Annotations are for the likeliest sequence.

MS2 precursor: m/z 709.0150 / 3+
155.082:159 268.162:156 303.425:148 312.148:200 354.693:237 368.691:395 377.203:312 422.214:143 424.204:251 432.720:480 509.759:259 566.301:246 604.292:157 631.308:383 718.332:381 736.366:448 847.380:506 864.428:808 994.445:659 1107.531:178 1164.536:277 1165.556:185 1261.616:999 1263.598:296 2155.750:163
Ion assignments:
604.292,y5
718.332,y6 +N
847.380,y7 +E
994.445,y8 +F
1107.531,y9 +L
1164.536,y10 +G
1261.616,y11 +P
631.308,y11²⁺
312.148,b6²⁺
736.366,b7 +I
368.691,b7²⁺
864.428,b8 +Q
432.720,b8²⁺
509.759,b10²⁺ +PG
566.301,b11²⁺ +L
424.204,b8-NH3²⁺
155.082,PG internal
422.214,HGNI internal
Putative peptide: KGEHGNIQPGLFENEQEAK 0.99
Modified residues: none
Calculated monoisotopic mass: 2124.0236 Da
Error: -0.2 ppm
Explained intensity: 82%
Cleavages seen: 9 of 18
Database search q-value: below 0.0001
Protein match: Glycine--tRNA ligase beta subunit (glyS, A0ABM5LYU8)
Location: 583-601
Residues whose order the peaks leave open: K1-N6, E15-K19

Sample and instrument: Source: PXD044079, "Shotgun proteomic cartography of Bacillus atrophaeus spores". Source species: Bacillus atrophaeus ATCC 9372. The sample: strain: ATCC 9372; material: spores; extract: SDS-PAGE single band, trypsin digest. Enzymatic digestion was performed using trypsin. Mass spectrometer used: Q Exactive HF.